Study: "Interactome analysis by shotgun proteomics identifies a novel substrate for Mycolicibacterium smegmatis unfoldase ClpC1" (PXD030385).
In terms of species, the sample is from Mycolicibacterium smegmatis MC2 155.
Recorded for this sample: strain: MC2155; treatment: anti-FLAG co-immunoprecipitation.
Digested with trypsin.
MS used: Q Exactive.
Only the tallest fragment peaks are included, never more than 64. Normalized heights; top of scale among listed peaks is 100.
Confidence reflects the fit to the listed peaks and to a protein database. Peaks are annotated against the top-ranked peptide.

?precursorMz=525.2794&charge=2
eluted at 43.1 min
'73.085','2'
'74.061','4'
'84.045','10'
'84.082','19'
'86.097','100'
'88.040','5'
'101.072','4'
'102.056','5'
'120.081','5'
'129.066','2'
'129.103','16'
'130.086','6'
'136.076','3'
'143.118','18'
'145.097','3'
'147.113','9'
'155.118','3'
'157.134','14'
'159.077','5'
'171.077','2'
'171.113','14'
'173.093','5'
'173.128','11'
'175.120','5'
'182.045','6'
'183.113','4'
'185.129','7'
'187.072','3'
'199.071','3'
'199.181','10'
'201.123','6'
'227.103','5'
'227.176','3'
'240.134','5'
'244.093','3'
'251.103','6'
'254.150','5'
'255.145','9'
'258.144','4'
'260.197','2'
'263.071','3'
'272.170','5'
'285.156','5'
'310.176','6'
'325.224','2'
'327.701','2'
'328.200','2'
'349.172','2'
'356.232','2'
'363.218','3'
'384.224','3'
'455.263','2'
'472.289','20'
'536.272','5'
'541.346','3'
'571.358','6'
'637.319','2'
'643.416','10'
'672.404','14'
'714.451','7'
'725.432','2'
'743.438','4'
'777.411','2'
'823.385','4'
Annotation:
74.061 Imm-T
84.045 Imm-E-H2O
84.082 Imm-K-NH3
86.097 Imm-L/I
88.040 Imm-D
102.056 Imm-E
129.103 y1-H2O+
130.086 y1-NH3+
136.076 Imm-Y
147.113 y1+
199.181 a2+
227.176 b2+
310.176 y2+
536.272 y4+
637.319 y5+
823.385 y7+
What it could be:
- ILADTPEYK	very high, 98%
Mods: none
Molecular formula: C48H76N10O16
Precursor mass error: +0.2 ppm
Share of listed intensity explained: 44%
Measured neutral mass: 1048.544 Da
Order not shown by the fragments: A3-D4, P6-E7